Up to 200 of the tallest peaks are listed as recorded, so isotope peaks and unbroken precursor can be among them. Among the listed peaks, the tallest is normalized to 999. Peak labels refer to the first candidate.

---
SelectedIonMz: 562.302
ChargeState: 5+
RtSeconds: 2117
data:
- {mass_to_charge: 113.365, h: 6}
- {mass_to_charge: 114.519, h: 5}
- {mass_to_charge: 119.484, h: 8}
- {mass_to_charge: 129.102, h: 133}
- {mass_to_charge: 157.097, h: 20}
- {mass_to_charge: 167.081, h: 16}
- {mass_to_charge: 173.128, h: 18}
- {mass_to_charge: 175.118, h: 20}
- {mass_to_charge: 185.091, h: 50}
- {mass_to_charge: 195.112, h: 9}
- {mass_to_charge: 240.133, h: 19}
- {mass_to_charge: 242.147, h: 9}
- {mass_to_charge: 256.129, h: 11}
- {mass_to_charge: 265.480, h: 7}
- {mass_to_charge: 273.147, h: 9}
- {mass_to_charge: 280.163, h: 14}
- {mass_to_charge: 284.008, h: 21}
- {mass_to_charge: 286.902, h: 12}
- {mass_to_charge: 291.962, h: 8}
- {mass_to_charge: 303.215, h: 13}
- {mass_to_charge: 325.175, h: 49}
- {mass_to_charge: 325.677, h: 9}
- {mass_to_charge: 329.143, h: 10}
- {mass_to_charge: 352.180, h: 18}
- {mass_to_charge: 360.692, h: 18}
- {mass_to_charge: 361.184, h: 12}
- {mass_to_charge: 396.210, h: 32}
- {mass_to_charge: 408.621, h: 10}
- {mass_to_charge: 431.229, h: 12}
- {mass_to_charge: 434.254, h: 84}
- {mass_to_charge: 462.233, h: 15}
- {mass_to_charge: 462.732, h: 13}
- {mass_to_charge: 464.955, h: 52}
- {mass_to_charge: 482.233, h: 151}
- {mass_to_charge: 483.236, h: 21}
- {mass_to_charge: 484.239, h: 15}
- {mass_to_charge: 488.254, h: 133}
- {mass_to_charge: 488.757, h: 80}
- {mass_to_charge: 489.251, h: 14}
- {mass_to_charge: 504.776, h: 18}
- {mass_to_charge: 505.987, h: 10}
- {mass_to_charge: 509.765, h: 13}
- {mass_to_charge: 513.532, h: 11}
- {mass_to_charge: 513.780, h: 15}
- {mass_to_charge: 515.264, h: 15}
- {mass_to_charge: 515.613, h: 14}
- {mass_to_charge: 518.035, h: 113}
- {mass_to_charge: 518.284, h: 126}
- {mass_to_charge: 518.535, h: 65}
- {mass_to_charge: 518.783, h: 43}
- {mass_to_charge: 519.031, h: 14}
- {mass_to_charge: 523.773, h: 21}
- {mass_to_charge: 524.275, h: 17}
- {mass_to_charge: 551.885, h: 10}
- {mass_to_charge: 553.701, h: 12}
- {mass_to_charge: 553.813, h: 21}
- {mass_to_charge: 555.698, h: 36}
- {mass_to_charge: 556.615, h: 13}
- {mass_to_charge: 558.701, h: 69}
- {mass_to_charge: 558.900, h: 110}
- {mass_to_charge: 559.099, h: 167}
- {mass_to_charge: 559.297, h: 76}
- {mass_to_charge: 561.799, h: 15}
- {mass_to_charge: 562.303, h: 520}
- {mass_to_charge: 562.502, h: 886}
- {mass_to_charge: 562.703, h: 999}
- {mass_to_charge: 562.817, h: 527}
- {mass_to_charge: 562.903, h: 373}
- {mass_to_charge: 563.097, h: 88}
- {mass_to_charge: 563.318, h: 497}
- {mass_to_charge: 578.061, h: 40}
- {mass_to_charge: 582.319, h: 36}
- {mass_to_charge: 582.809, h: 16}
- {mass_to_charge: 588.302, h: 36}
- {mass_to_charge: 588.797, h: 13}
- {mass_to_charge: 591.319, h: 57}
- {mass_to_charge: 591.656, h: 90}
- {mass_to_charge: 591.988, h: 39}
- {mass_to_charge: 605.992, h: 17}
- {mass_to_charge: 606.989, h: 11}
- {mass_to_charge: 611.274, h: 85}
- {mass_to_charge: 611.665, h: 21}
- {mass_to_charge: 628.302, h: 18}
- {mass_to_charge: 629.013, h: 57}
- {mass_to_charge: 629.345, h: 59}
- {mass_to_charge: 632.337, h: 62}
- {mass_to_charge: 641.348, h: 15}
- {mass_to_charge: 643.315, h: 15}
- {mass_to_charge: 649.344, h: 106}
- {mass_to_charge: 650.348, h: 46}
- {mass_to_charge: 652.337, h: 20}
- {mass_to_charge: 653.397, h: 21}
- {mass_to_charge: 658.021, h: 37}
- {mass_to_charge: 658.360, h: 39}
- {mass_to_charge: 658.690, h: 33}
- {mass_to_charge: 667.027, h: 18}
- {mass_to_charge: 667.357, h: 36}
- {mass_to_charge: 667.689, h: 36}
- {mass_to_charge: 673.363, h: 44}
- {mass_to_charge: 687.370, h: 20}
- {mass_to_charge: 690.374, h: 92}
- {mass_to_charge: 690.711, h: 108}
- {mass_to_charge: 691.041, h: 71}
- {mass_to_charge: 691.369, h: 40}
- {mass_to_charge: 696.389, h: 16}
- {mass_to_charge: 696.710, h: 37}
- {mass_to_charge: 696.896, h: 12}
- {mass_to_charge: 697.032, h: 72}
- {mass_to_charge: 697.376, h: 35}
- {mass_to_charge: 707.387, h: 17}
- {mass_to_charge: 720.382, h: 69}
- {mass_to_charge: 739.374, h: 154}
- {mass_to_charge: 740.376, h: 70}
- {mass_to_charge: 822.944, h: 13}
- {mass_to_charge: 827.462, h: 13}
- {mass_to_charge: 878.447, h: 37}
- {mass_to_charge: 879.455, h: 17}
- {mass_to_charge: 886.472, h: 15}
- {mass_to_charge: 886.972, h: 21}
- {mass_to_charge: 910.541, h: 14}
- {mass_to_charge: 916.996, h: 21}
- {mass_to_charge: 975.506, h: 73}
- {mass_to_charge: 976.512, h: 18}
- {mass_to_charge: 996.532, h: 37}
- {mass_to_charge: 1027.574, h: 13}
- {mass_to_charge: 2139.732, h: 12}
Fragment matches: prec^5+ 2nd isotope = 562.70 | prec^5+ isotope = 562.50 | prec^5+ = 562.30 | prec^5+ 3rd isotope = 562.90 | prec-NH3^5+ isotope = 559.10 | b6 = 739.37 | b4 = 482.23 | y9^2+ = 488.25 | prec-NH3^5+ = 558.90 | y20^3+ isotope = 690.71 | y5 = 649.34 | y20^3+ = 690.37 | y17^3+ isotope = 591.66 | b5 = 611.27 | y3 = 434.25 | y9^2+ isotope = 488.76 | prec-NH3^5+ 2nd isotope = 559.30 | y9 = 975.51 | y20^3+ 2nd isotope = 691.04 | b6 isotope = 740.38 | prec-H2O^5+ = 558.70 | y6 = 720.38 | b12^2+ = 632.34 | y18^3+ isotope = 629.35 | y17^3+ = 591.32 | y18^3+ = 629.01 | PS internal = 185.09 | y5^2+ = 325.18 | y5 isotope = 650.35 | y20^3+ 3rd isotope = 691.37 | y17^3+ 2nd isotope = 591.99 | y19^3+ isotope = 658.36 | b20^3+ = 696.71 | y8 = 878.45 | y19^3+ = 658.02 | y11^2+ = 588.30 | y19^3+ 2nd isotope = 658.69 | y7^2+ = 396.21 | b17^2+ = 917.00 | b4 isotope = 483.24 | y10^2+ = 523.77 | b17^3+ = 611.67 | y17^2+ isotope = 886.97 | PS-CO internal = 157.10 | b13-H2O^2+ = 687.37 | y1 = 175.12 | y6^2+ = 360.69 | y6-NH3^2+ = 352.18 | y9 isotope = 976.51 | y8 isotope = 879.46 | y10^2+ isotope = 524.28 | b13^2+ = 696.39 | PS-H2O internal = 167.08 | b11^2+ = 582.81 | y10-NH3^2+ = 515.26 | b8^2+ = 462.23 | y17^2+ = 886.47 | y12-H2O^2+ = 643.32 | y14^3+ = 515.61 | b9-H2O^2+ = 509.77 | y2 = 303.22 | b8^2+ isotope = 462.73 | b13^2+ isotope = 696.90 | b6-H2O^2+ = 361.18 | APS internal = 256.13 | QEA internal = 329.14 | y4-NH3^2+ = 273.15 | y5^2+ isotope = 325.68 | LQ internal = 242.15
Assignment: [Gln->pyro-Glu]-QRVDEKPSLGAVKLQEAPSAASQMKR
Est. probability: 0.99
PTMs: cyclisation to pyroglutamate on the N-terminus; Monoisotopic mass: 2806.4760 Da; Source protein: Protein PRRC2B (PRRC2B, Q5JSZ5); Residues: 2188-2213; Organism: Homo sapiens; Neutral mass: 2806.474 Da; Residues the ladder does not order: Q1-D4, G10-A11, L14-Q15, S22-Q23

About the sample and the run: Organism: Homo sapiens. Proteolytic enzyme: trypsin. The spectra were recorded with HCD fragmentation.